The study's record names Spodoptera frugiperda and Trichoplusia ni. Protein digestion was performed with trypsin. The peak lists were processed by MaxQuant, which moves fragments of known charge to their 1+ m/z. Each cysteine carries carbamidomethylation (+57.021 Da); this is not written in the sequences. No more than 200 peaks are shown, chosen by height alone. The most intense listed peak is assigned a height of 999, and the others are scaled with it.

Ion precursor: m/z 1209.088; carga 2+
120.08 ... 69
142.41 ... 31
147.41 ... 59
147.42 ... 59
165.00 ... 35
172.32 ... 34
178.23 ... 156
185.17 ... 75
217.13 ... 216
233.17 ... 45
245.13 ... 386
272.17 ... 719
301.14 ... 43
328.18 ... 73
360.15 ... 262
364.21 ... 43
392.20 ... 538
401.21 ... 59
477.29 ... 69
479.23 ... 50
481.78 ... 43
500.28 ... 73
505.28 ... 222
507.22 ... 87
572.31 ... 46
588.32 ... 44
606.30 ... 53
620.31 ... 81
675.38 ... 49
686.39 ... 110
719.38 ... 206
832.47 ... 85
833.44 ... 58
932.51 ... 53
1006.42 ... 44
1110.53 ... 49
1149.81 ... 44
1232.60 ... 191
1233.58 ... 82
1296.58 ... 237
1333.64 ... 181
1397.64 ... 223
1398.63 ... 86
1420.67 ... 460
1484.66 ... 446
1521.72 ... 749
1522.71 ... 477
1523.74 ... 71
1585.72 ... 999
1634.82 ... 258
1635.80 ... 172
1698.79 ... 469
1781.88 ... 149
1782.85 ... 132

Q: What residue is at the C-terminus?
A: R, arginine.

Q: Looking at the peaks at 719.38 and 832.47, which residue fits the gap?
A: Observed 113.09, residue mass 113.08, matched to leucine or isoleucine (L/I).

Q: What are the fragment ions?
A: y2+ (272.17), y3+ (401.21), y4+ (500.28), y6+ (686.39), y9+ (1110.53), y11+ (1296.58), y12+ (1397.64), y13+ (1484.66), y14+ (1585.72), y15+ (1698.79), b3+ (328.18), b5+ (572.31), b6+ (719.38), b7+ (832.47), y11-CH4SO+ (1232.60), y12-CH4SO+ (1333.64), y13-CH4SO+ (1420.67), y14-CH4SO+ (1521.72), y16-CH4SO+ (1781.88), a2+ (185.17), int PF-CO (217.13), int PF (245.13), int DPF (360.15), int PFF (392.20), int PFFI (505.28), int DPFF (507.22), imm. F (120.08), y14-CH4SO+ 13C (1522.71)

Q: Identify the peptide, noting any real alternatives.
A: IVDPFFITSTGENYM(+15.99)SVVEPR [99%]

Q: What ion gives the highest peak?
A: The annotation at m/z 1585.72 is y14+, which stands for the last 14 residues (TSTGENYMSVVEPR), charge 1+.

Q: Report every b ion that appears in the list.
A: b3, b5, b6 and b7.